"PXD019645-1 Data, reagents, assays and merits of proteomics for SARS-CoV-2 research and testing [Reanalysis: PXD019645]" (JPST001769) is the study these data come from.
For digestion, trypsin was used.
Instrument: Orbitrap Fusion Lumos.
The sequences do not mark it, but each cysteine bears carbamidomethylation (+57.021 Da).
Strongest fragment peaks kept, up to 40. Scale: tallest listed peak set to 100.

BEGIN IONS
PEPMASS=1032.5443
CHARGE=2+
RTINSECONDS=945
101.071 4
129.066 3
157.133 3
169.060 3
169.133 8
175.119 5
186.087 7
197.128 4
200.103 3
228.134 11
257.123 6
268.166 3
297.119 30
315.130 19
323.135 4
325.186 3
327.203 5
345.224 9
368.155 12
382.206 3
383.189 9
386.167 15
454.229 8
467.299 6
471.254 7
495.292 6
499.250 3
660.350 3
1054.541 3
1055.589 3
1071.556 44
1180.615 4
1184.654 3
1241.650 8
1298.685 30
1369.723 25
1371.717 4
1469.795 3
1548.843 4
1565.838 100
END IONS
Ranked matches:
  EGQALPVAGGLPSNLWEGLR (high)
Chemical formula: C92H146N26O28
Residues the ladder does not order: E1-Q3, P6-V7, G9-L11, P12-L15, W16-E17, G18-L19
Ion assignments:
101.071	Imm-Q
129.066	internal AG
169.060	b2-H2O
169.133	internal PV-CO
175.119	y1
186.087	internal GQ
197.128	internal PV
200.103	internal QA
228.134	internal NL
257.123	internal GQA
268.166	internal PVA
297.119	b3-H2O
315.130	b3
325.186	internal PVAG
345.224	y3
368.155	b4-H2O
382.206	internal PVAGG
386.167	b4
471.254	a5
495.292	internal PVAGGL
499.250	b5
660.350	y5
1071.556	y9
1298.685	y12
1369.723	y13
1565.838	y15